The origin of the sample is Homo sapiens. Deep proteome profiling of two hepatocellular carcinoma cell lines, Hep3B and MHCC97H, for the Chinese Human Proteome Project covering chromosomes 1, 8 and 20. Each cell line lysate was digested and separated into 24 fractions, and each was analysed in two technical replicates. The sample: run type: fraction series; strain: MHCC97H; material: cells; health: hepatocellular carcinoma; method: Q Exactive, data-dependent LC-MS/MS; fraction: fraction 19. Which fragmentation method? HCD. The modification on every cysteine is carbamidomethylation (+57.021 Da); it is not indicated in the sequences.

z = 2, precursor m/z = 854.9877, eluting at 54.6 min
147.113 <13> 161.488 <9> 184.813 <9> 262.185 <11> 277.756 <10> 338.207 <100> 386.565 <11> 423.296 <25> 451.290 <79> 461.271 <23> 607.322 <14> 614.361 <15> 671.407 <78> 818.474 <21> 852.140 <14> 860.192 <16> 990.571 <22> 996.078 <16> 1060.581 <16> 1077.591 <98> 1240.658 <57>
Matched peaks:
| m/z | ion |
|---|---|
| 338.207 | b3-NH3 |
| 1077.591 | y10 |
| 451.290 | b4-NH3 |
| 671.407 | y6 |
| 1240.658 | y11 |
| 461.271 | y4 |
| 990.571 | y9 |
| 818.474 | y7 |
| 1060.581 | y10-NH3 |
| 614.361 | b5-NH3 |
| 147.113 | y1 |
Proposed peptide: QILLYSATFPLSVQK selected as M+1 (very likely, 90%)
PTMs: none
Formula: C81H130N18O22
Monoisotopic mass: 1706.9607 Da
Share of listed intensity explained: 80%
Organism: Homo sapiens
Neutral mass: 1707.961 Da (M+1 peak)
Residues the ladder does not order: Q1-L4, A7-T8, P10-L11, S12-Q14